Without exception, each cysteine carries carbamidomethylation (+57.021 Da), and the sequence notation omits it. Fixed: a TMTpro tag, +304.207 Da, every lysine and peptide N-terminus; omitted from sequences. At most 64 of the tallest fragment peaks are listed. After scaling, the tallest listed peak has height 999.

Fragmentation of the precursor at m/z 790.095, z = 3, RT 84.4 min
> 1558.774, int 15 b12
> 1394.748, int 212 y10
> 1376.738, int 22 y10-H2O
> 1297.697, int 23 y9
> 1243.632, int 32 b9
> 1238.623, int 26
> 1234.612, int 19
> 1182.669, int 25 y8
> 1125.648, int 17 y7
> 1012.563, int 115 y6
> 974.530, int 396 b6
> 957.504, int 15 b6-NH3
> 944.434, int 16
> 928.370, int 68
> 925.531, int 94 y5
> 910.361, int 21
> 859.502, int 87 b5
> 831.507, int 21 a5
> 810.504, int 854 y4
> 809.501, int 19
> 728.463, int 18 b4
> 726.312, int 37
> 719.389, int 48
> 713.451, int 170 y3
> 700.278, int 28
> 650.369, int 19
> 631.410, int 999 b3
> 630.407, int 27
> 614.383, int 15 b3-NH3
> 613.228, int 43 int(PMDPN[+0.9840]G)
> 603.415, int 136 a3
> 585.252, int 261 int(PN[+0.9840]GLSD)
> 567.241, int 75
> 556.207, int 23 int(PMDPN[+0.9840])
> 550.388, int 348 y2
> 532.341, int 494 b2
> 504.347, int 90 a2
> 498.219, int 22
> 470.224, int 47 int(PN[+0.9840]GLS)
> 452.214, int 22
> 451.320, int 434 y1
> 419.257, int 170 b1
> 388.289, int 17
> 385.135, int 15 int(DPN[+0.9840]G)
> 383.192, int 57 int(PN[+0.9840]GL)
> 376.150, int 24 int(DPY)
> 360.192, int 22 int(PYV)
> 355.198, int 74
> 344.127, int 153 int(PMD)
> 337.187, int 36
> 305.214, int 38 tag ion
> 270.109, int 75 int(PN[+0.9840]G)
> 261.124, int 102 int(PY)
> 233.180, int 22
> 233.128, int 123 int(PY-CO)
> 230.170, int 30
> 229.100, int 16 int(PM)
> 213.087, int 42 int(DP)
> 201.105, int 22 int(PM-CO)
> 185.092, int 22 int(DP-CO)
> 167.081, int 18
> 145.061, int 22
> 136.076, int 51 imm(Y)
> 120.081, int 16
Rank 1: NLVPMDPN[+0.9840]GLSDPYVK [99%]
PTMs: deamidation on N8; Molecular formula: C94[13C]14H172N20[15N]4O32S; Theoretical neutral mass: 2367.2641 Da; Matched intensity: 90%; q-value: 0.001; Order not fixed by the main ion series: none

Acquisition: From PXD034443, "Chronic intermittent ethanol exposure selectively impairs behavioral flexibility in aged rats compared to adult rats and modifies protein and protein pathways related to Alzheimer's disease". Organism of origin: Rattus norvegicus. Sample details: material: hippocampus; time: aged (70 weeks old at start); tmt mix: ethanol gavage and water gavage rats; fraction: 1. The protein sample was treated with trypsin for digestion. Instrument: Q Exactive HF.